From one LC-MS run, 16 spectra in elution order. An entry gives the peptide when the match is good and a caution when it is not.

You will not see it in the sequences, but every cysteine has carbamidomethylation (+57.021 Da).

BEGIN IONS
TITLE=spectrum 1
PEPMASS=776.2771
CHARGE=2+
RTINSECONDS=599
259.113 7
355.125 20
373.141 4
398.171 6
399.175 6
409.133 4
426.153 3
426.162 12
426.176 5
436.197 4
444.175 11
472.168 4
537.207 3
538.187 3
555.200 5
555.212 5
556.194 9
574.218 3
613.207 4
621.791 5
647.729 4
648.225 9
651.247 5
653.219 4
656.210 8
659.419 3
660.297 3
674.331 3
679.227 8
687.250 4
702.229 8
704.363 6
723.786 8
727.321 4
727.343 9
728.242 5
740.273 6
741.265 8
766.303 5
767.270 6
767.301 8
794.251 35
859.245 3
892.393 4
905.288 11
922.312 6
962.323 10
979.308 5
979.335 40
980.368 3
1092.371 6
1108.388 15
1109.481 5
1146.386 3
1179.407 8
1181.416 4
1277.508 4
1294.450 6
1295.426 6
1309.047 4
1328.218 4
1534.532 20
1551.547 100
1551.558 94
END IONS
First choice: EQDAEGQDY(+79.97)CTR
Assignment confidence: 0.99
Monoisotopic mass: 1550.5345 Da; Residues whose order the peaks leave open: E1-Q2, C10-R12
Matched peaks: precursor+ (1551.547) | y7+ (979.335) | y5+ (794.251) | b3-H2O+ (355.125) | y8+ (1108.388) | b4-H2O+ (426.162) | b4+ (444.175) | y6-NH3+ (905.288) | y7-NH3+ (962.323) | b5-NH3+ (556.194) | y4+ (679.227) | b7-NH3+ (741.265) | y9+ (1179.407) | precursor-H2O++ (767.270) | y6+ (922.312) | b7-H2O+ (740.273) | y10+ (1294.450) | b5-H2O+ (555.200) | b3+ (373.141) | y3+ (436.197) | y10++ (647.729) | b6-NH3+ (613.207)

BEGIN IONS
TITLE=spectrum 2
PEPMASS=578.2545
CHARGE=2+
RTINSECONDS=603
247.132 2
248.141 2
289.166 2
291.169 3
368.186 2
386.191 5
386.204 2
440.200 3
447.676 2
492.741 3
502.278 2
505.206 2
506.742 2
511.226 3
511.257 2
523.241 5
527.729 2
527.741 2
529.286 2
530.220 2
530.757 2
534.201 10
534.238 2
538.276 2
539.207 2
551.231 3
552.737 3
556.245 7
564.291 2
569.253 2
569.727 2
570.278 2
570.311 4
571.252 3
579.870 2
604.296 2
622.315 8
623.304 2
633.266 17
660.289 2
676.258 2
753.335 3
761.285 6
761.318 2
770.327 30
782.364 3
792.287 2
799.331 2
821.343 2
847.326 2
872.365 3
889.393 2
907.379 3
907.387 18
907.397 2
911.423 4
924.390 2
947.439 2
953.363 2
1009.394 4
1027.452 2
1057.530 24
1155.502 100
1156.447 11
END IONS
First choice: TFHHVY(+79.97)SGK
Assignment confidence: 0.99
Monoisotopic mass: 1154.4910 Da; Species: Homo sapiens; Residues whose order the peaks leave open: S7-G8
Matched peaks: precursor+ (1155.502) | y6+ (770.327) | y5+ (633.266) | y4+ (534.201) | b5+ (622.315) | b4+ (523.241) | b8+ (1009.394) | y3+ (291.169) | y7+ (907.379) | b8++ (505.206) | precursor-H2O++ (569.253) | b5-H2O+ (604.296) | b6-H2O+ (847.326) | y8++ (527.729)

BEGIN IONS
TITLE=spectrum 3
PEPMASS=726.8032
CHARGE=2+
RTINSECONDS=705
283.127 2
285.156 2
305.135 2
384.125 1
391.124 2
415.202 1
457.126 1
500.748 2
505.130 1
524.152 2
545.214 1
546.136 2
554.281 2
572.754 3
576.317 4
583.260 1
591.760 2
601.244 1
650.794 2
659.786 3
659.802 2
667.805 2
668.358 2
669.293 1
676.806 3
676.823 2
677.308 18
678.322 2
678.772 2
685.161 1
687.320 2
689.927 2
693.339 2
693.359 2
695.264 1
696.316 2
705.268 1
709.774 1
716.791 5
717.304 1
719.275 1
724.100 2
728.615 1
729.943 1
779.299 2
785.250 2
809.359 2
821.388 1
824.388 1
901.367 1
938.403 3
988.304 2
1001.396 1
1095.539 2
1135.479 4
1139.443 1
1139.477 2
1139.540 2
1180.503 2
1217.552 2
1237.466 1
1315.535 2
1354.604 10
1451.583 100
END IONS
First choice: HGQEEAAQS(+79.97)PYR
Assignment confidence: 0.65
Other candidates: HGQEEAAQSPY(+79.97)R - 0.25
These differ only in where the modification sits.
Species: Homo sapiens
Matched peaks (top candidate): y11+ (1315.535) | b3-H2O+ (305.135) | b11-H3PO4+ (1180.503) | y11-H3PO4+ (1217.552) | y8+ (1001.396)

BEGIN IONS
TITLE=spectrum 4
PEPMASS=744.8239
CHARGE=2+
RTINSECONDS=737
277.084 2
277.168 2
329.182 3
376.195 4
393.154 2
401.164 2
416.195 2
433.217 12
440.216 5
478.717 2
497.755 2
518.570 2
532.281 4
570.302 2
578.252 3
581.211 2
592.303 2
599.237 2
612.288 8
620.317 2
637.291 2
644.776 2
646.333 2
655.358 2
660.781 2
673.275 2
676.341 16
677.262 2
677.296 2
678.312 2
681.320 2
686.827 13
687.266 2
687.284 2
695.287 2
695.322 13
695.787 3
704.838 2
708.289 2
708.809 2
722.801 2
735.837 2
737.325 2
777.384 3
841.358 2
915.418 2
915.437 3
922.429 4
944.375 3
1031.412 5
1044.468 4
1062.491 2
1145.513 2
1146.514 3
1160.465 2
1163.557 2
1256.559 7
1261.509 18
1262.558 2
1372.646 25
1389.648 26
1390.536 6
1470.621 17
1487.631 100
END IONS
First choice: VQTESS(+79.97)TGSVGSNR
Assignment confidence: 0.80
Other candidates: VQTES(+79.97)STGSVGSNR - 0.20
These differ only in where the modification sits.
Species: Homo sapiens
Matched peaks (top candidate): y12+ (1261.509) | y7+ (676.341) | y4+ (433.217) | b4-H2O+ (440.216) | y10+ (1031.412) | y3+ (376.195) | y5+ (532.281) | y9+ (944.375) | y8+ (777.384) | b3+ (329.182) | y4-NH3+ (416.195) | y11+ (1160.465) | y11-H3PO4+ (1062.491) | y13++ (695.287)

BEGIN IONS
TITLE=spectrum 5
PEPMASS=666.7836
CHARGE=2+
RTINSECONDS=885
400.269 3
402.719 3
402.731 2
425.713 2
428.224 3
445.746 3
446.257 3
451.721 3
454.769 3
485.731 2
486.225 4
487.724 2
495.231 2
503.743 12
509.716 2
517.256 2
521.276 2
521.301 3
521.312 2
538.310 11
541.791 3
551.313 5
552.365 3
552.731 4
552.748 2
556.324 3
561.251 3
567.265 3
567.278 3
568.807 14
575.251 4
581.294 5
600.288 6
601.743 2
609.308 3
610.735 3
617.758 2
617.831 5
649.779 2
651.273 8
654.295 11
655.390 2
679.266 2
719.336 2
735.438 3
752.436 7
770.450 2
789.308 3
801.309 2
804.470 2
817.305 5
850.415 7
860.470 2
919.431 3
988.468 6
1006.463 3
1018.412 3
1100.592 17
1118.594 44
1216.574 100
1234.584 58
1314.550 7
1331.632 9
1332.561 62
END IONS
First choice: LDS(+79.97)SPVSS(+79.97)PRK
Assignment confidence: 0.45
Other candidates: LDSS(+79.97)PVSS(+79.97)PRK - 0.40
These differ only in where the modification sits.
Species: Homo sapiens
Matched peaks (top candidate): precursor+ (1332.561) | y9-H3PO4++ (503.743) | y5+ (654.295) | a6+ (651.273) | y7-H3PO4+ (752.436) | y7+ (850.415) | b6-H3PO4+ (581.294) | y9++ (552.731) | y5-H3PO4+ (556.324) | y3+ (400.269) | y10-H3PO4++ (561.251) | y8-H2O+ (919.431) | y9-H3PO4+ (1006.463) | y4+ (567.265) | y7++ (425.713) | y6-H3PO4+ (655.390) | b6+ (679.266)

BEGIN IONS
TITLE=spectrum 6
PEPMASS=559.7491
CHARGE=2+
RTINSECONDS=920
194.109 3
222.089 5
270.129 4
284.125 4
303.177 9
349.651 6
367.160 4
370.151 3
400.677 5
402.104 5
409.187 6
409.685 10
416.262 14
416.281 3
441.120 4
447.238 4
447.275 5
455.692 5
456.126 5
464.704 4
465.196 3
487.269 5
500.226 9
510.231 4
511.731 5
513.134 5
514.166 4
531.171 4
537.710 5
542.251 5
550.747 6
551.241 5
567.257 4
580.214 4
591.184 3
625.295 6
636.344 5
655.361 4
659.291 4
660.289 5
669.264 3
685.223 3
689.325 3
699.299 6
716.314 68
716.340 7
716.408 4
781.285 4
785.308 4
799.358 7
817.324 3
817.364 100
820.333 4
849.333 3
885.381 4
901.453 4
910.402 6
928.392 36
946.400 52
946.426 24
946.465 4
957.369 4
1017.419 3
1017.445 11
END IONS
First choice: TAETGY(+79.97)IQR
Assignment confidence: 0.99
Monoisotopic mass: 1117.4805 Da; Species: Homo sapiens; Residues whose order the peaks leave open: Q8-R9
Matched peaks: y6+ (817.364) | y5+ (716.314) | y7+ (946.400) | y7-H2O+ (928.392) | y3+ (416.262) | y8+ (1017.445) | y2+ (303.177) | y8-H2O++ (500.226) | y6-H2O+ (799.358) | y6++ (409.187) | precursor-H2O++ (550.747) | y5-NH3+ (699.299) | precursor-NH3++ (551.241) | y6-NH3++ (400.677) | int TGY(+79.97) (402.104) | y4+ (659.291) | y7-H2O++ (464.704) | b3-H2O+ (284.125) | y7-NH3++ (465.196) | b6-H2O+ (685.223)

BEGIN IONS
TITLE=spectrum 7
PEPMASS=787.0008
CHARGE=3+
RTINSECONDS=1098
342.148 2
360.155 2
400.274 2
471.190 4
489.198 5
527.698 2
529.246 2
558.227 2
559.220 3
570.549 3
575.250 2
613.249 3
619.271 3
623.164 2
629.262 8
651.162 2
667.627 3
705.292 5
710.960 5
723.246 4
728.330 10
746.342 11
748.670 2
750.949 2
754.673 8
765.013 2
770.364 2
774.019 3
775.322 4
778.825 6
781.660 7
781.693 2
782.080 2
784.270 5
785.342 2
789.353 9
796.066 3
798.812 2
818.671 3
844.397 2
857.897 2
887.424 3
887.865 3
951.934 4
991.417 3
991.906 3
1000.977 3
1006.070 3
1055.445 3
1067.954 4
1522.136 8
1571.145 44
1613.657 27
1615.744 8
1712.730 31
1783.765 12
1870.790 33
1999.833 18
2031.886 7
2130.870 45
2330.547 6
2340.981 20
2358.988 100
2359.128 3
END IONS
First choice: EVMESAVGNSSGSGQNEES(+79.97)PRK
Assignment confidence: 0.65
Other candidates: EVMESAVGNSSGS(+79.97)GQNEESPRK - 0.10; EVMESAVGNS(+79.97)SGSGQNEESPRK - 0.05; EVMESAVGNSS(+79.97)GSGQNEESPRK - 0.05
These differ only in where the modification sits.
Species: Homo sapiens
Matched peaks (top candidate): precursor+ (2358.988) | y20+ (2130.870) | y18+ (1870.790) | y16+ (1712.730) | y15+ (1613.657) | y19+ (1999.833) | y17+ (1783.765) | b7+ (746.342) | b7-H2O+ (728.330) | b6-H2O+ (629.262) | y14++ (778.825) | b4+ (489.198) | y20+++ (710.960) | b4-H2O+ (471.190) | y19-H2O++ (991.417) | y19-NH3++ (991.906) | y15-NH3++ (798.812) | b3-H2O+ (342.148) | b3+ (360.155) | y3+ (400.274) | b5-H2O+ (558.227) | b8-H2O+ (785.342)

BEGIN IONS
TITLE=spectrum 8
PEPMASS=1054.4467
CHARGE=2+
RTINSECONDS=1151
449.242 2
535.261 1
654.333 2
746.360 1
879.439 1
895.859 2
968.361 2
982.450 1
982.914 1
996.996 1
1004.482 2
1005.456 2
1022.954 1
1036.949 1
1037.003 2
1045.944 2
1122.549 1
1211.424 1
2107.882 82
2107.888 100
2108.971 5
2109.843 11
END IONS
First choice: FIHQQPQSSS(+79.97)PVY(+79.97)GSSAK
Assignment confidence: 0.10
Other candidates: FIHQQPQSSSPVY(+79.97)GS(+79.97)SAK - 0.10; FIHQQPQSSSPVY(+79.97)GSS(+79.97)AK - 0.05; FIHQQPQSS(+79.97)SPVY(+79.97)GSSAK - 0.05
These differ only in where the modification sits.
Matched peaks (top candidate): precursor+ (2107.888) | b5+ (654.333) | precursor-NH3++ (1045.944) | y5+ (449.242) | precursor-H3PO4++ (1005.456) | b7+ (879.439) | y11-H2O+ (1211.424) | b10-H3PO4+ (1122.549)

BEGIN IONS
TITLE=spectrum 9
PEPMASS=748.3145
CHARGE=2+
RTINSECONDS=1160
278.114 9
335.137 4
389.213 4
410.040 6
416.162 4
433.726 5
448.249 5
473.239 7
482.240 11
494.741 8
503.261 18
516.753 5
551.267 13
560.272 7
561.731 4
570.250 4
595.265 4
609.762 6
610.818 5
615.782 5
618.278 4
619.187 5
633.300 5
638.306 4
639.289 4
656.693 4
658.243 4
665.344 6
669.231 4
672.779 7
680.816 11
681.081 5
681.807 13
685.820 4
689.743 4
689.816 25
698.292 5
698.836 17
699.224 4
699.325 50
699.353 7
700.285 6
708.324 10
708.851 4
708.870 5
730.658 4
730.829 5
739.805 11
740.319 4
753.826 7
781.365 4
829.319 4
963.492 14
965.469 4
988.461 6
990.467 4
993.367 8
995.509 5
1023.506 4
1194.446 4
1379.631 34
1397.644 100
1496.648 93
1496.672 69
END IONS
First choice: RYYS(+79.97)IDDNQNK
Assignment confidence: 0.85
Monoisotopic mass: 1494.6140 Da; Species: Homo sapiens; Residues whose order the peaks leave open: R1-D6, Q9-K11
Matched peaks: precursor-H3PO4++ (699.325) | y4+ (503.261) | precursor-NH3++ (739.805) | b7+ (993.367) | b5-H3PO4+ (665.344) | y5+ (618.278) | y3+ (389.213)

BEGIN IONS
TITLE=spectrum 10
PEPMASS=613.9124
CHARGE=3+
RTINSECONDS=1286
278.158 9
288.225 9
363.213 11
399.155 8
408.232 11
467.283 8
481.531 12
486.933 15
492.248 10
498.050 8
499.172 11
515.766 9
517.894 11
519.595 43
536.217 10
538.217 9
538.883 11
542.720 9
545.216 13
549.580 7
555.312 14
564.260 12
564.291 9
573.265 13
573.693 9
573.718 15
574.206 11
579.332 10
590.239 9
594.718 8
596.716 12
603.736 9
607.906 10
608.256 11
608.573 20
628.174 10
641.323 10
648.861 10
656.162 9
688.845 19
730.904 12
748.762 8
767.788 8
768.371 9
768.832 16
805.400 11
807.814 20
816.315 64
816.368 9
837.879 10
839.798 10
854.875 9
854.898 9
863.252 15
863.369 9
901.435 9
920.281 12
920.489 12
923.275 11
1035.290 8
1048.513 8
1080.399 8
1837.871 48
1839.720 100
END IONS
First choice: AHPY(+79.97)Y(+79.97)AGPEDGPHLR
Assignment confidence: 0.99
Monoisotopic mass: 1838.7179 Da; Species: Homo sapiens; Residues whose order the peaks leave open: A1-H2, P8-E9, G11-R15
Matched peaks: precursor+ (1839.720) | y13++ (816.315) | y13-NH3++ (807.814) | b6+ (863.252) | b7+ (920.281) | y3-NH3+ (408.232) | y7-H2O+ (805.400) | y5+ (579.332) | precursor-H2O+++ (607.906) | b9++ (573.693) | a3+ (278.158) | y10+ (1048.513) | y12++ (767.788)

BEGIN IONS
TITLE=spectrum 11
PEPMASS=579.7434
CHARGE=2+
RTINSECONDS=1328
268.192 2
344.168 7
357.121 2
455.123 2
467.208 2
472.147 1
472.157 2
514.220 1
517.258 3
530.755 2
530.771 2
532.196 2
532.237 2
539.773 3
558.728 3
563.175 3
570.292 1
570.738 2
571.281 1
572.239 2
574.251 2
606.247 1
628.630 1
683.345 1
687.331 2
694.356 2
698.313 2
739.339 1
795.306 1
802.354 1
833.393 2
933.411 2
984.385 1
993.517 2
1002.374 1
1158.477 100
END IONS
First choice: (-17.03)-QNMDIY(+79.97)RR
Assignment confidence: 0.90
Monoisotopic mass: 1157.4689 Da; Species: Homo sapiens; Residues whose order the peaks leave open: Q1-N2, Y6-R8
Matched peaks: precursor+ (1158.477) | y4++ (344.168) | precursor-H3PO4++ (530.755) | y6++ (467.208) | precursor-H2O++ (570.738) | y3+ (574.251) | b4-NH3+ (455.123) | b3+ (357.121) | y4+ (687.331) | y6+ (933.411) | b4+ (472.147) | y5+ (802.354)

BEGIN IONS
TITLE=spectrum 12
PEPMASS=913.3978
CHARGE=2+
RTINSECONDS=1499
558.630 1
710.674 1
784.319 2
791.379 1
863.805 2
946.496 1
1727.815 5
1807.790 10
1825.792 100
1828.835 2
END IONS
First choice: ERDGEQS(+79.97)PNVSLMQR
Assignment confidence: 0.50
Other candidates: ERDGEQSPNVS(+79.97)LMQR - 0.10
These differ only in where the modification sits.
Matched peaks (top candidate): precursor+ (1825.792) | b7-H3PO4+ (784.319)

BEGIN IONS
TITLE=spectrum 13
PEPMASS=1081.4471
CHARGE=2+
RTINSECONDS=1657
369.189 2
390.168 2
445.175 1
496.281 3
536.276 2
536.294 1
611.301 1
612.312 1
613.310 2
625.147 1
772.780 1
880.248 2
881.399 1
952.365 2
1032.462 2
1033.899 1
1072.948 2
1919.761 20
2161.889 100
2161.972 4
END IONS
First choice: IEPGVDPDDTY(+79.97)NETPYEK
Assignment confidence: 0.30
Other candidates: IEPGVDPDDTYNET(+79.97)PYEK - 0.20; IEPGVDPDDT(+79.97)YNETPYEK - 0.05
These differ only in where the modification sits.
Matched peaks (top candidate): precursor+ (2161.889) | y16+ (1919.761) | b5+ (496.281) | precursor-NH3++ (1072.948) | precursor-H3PO4++ (1032.462) | y4+ (536.276) | b6+ (611.301)

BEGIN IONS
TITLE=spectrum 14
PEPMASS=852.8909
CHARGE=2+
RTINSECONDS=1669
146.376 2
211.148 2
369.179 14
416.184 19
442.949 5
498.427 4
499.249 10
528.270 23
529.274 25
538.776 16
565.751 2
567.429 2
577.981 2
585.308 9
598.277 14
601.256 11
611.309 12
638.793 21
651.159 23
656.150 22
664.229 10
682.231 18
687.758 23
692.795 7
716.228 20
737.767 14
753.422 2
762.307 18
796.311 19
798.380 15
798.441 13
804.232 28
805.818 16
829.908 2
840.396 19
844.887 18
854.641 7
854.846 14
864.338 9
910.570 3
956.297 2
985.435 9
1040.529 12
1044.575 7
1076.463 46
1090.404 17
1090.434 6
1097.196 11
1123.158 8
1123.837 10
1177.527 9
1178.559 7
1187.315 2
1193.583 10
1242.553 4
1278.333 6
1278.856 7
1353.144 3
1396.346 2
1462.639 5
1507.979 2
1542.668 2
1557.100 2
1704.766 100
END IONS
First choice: LEGEVTPNSLSTSY(+79.97)K
Assignment confidence: 0.85
Monoisotopic mass: 1703.7655 Da; Species: Homo sapiens; Residues whose order the peaks leave open: L1-E2, G3-E4, P7-N8, S9-L10, S11-K15
Matched peaks: precursor+ (1704.766) | y9+ (1076.463) | b5+ (528.270) | y11++ (638.793) | b8+ (840.396) | b10+ (1040.529) | b6-H2O+ (611.309) | y10+ (1177.527) | y13+ (1462.639)

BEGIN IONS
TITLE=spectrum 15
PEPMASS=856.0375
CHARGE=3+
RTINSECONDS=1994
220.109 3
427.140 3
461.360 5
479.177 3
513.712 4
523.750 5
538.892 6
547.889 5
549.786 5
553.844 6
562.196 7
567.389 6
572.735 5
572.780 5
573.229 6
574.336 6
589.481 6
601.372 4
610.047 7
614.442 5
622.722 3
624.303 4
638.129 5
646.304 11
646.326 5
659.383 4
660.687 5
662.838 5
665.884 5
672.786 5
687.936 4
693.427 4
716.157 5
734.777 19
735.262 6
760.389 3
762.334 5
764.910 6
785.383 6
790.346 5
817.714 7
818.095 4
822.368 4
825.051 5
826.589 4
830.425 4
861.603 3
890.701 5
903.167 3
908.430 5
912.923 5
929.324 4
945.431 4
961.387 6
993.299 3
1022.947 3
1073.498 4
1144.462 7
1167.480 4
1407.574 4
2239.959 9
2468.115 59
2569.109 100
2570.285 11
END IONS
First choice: T(+79.97)PQPCSRPAS(+79.97)PEPELLPEADSK
Assignment confidence: 0.45
Other candidates: TPQPCS(+79.97)RPAS(+79.97)PEPELLPEADSK - 0.15
These differ only in where the modification sits.
Matched peaks (top candidate): b12++ (734.777) | y6+ (646.304) | b10-H3PO4+ (1144.462) | b10-H3PO4++ (572.735) | y12++ (662.838) | y16++ (908.430) | y10++ (549.786) | y18-H2O++ (1022.947)

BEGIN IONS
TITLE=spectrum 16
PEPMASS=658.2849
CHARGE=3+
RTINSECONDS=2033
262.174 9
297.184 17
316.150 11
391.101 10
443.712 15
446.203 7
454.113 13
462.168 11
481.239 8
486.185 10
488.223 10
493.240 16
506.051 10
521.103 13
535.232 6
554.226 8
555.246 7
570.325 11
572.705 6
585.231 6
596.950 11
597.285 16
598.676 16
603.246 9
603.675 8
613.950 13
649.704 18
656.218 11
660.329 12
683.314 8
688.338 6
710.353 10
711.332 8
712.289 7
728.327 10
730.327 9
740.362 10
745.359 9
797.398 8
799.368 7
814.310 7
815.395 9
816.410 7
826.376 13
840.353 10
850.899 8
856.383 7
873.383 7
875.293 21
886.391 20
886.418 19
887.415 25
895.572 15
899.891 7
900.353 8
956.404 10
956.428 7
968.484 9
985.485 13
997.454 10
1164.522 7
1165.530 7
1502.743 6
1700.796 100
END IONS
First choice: SSSMS(+79.97)SIDLVSASDDVHR
Assignment confidence: 0.45
Other candidates: SSSMSS(+79.97)IDLVSASDDVHR - 0.30; SSS(+79.97)MSSIDLVSASDDVHR - 0.10
These differ only in where the modification sits.
Species: Homo sapiens
Matched peaks (top candidate): y16-H3PO4+ (1700.796) | b8+ (875.293) | y8+ (886.391) | y9++ (493.240) | y8++ (443.712) | y9+ (985.485) | b5-H3PO4+ (462.168) | int SID (316.150) | y6+ (728.327) | y16-H3PO4++ (850.899) | y15++ (856.383) | y16++ (899.891) | y7+ (799.368)

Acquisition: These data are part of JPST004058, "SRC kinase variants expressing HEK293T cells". Sample origin: Homo sapiens. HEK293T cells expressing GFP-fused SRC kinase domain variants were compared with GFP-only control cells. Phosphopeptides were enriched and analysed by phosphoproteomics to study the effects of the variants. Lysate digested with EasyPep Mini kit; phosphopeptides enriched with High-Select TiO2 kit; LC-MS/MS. Recorded for this sample: strain: HEK293T; material: cell lysate; extract: TiO2 phosphopeptide enrichment. The enzyme used for digestion was trypsin.